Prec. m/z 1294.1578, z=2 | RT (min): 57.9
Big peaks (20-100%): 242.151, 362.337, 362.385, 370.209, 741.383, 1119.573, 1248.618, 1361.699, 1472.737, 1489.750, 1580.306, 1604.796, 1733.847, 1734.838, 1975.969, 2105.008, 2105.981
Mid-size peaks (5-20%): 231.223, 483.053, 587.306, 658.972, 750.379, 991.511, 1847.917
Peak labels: 587.31 y4+, 750.38 y5+, 991.51 y7+, 1119.57 y8+, 1248.62 y9+, 1361.70 y10+, 1489.75 y11+, 1604.80 y12+, 1733.85 y13+, 1975.97 y15+, 2105.01 y16+, 242.15 b2+, 370.21 b3+, 741.38 b6+, 1472.74 y11-NH3+, 1734.84 y13+ isotope
Candidate sequences:
- IQQIEELEN[Deamidated]QLEQQLYQFHR (prob. 0.98)
Mods: deamidation on N9 | Elemental formula: C114H175N31O38 | Calculated monoisotopic mass: 2586.2714 Da | Error: +11.4 ppm | Explained intensity: 76% | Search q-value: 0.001 | From protein: PH domain-containing protein DDB_G0275795 (DDB_G0275795, Q1ZXL0) | Neutral mass: 2586.301 Da

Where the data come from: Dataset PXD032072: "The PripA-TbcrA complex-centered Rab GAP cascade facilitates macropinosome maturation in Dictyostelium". Derived from Dictyostelium discoideum. The study identifies the PripA-TbcrA complex acting as a Rab GAP cascade during macropinosome maturation in Dictyostelium. Proteins bound to PripA-GFP were pulled down with anti-GFP beads, separated by SDS-PAGE, and each lane was cut into three slices for LC-MS/MS. The digestion used trypsin. Instrument: Q Exactive; fragmentation: HCD.